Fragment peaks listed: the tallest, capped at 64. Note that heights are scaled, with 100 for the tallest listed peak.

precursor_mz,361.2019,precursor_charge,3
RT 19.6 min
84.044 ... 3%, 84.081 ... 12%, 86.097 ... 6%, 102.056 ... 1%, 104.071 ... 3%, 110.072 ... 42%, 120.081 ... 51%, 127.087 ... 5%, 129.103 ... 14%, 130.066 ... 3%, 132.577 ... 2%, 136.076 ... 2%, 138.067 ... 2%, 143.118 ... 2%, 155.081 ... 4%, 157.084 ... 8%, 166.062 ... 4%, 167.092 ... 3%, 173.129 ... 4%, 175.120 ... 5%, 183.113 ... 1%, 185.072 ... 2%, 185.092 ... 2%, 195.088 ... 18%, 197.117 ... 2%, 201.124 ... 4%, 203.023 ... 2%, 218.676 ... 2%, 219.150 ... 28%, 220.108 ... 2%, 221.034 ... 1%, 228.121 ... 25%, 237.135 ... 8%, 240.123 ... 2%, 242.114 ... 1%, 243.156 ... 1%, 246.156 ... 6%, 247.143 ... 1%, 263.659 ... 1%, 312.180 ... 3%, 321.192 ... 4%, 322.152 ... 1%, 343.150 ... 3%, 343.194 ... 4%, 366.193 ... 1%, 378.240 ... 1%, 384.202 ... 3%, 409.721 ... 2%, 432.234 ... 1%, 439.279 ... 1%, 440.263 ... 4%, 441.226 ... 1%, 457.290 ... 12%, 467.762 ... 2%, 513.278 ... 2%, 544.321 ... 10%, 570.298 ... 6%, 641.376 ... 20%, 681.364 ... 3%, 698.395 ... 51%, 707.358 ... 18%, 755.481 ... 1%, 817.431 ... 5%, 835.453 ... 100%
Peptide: FVHGPSPRGK, 0.99
Modified residues: none; Explained intensity: 76%; Backbone bonds with an ion: 6 of 9; Organism: Homo sapiens
Peak assignments: y8 (835.453), imm F (120.081), y7 (698.395), imm H (110.072), a2 (219.150), y6 (641.376), int. HG (195.088), y1-H2O (129.103), imm K-NH3 (84.081), y4 (457.290), y5 (544.321), int. VH (237.135), y8-H2O (817.431), int. GP-CO (127.087), y6²⁺ (321.192), y4-NH3 (440.263), int. GP (155.081), y7-NH3 (681.364), y6-H2O²⁺ (312.180), int. HG-CO (167.092), b3 (384.202), int. PS (185.092), y8-NH3²⁺ (409.721), y9²⁺ (467.762), b4 (441.226), int. GPS (242.114), b3-H2O (366.193), y4-H2O (439.279), y5-H2O²⁺ (263.659), b2 (247.143)

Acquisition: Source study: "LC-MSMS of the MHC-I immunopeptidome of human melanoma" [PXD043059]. The sample was taken from Homo sapiens. The sample: extract: MHC class I immunoprecipitated peptides. No protease was added before measurement. Instrument = orbitrap.